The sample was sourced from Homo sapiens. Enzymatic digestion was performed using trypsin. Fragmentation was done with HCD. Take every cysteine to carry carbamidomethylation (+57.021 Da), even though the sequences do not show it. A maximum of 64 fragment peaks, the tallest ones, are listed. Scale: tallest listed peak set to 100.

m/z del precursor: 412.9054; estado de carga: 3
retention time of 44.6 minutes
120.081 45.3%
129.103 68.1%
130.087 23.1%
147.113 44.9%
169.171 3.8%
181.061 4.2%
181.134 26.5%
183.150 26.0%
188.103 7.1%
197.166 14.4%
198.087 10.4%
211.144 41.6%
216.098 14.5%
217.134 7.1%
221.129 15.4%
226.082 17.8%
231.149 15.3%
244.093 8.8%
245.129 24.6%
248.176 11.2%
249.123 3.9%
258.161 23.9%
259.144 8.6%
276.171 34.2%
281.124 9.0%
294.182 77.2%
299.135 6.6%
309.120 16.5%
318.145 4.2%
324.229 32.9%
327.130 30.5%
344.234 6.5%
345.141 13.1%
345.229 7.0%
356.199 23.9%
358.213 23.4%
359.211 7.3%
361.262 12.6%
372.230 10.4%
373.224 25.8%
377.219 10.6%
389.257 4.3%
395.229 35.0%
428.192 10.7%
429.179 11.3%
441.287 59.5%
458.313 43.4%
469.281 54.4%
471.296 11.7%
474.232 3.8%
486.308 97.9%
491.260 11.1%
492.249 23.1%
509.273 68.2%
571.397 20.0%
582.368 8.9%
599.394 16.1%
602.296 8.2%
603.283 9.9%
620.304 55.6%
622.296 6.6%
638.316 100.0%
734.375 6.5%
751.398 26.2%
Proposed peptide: KFPLLENTFK, confident
Modifications: none
Formula: C60H93N13O15
Calculated monoisotopic mass: 1235.6914 Da
Precursor error: +2.4 ppm
Intensity explained: 83%
Bond coverage: 8 of 9
Protein: E3 ubiquitin-protein ligase E3D (UBE3D, Q7Z6J8)
Protein positions: 304-313
Residues whose order the peaks leave open: K1-F2
Assigned peaks:
120.081 45.3% (imm F)
129.103 68.1% (y1-H2O)
130.087 23.1% (y1-NH3)
147.113 44.9% (y1)
169.171 3.8% (?)
181.061 4.2% (?)
181.134 26.5% (?)
183.150 26.0% (int PL-CO)
188.103 7.1% (int NT-CO)
197.166 14.4% (?)
198.087 10.4% (int NT-H2O)
211.144 41.6% (int PL)
216.098 14.5% (int NT)
217.134 7.1% (int FP-CO)
221.129 15.4% (int TF-CO)
226.082 17.8% (int EN-H2O)
231.149 15.3% (?)
244.093 8.8% (int EN)
245.129 24.6% (int FP)
248.176 11.2% (a2)
249.123 3.9% (int TF)
258.161 23.9% (b2-H2O)
259.144 8.6% (b2-NH3)
276.171 34.2% (b2)
281.124 9.0% (?)
294.182 77.2% (y2)
299.135 6.6% (?)
309.120 16.5% (?)
318.145 4.2% (?)
324.229 32.9% (int PLL)
327.130 30.5% (int ENT-H2O)
344.234 6.5% (?)
345.141 13.1% (int ENT)
345.229 7.0% (a3)
356.199 23.9% (b3-NH3)
358.213 23.4% (int FPL)
359.211 7.3% (?)
361.262 12.6% (?)
372.230 10.4% (?)
373.224 25.8% (b3)
377.219 10.6% (y3-H2O)
389.257 4.3% (?)
395.229 35.0% (y3)
428.192 10.7% (?)
429.179 11.3% (?)
441.287 59.5% (?)
458.313 43.4% (a4)
469.281 54.4% (b4-NH3)
471.296 11.7% (int FPLL)
474.232 3.8% (?)
486.308 97.9% (b4)
491.260 11.1% (y4-H2O)
492.249 23.1% (y4-NH3)
509.273 68.2% (y4)
571.397 20.0% (a5)
582.368 8.9% (b5-NH3)
599.394 16.1% (b5)
602.296 8.2% (?)
603.283 9.9% (?)
620.304 55.6% (y5-H2O)
622.296 6.6% (?)
638.316 100.0% (y5)
734.375 6.5% (y6-NH3)
751.398 26.2% (y6)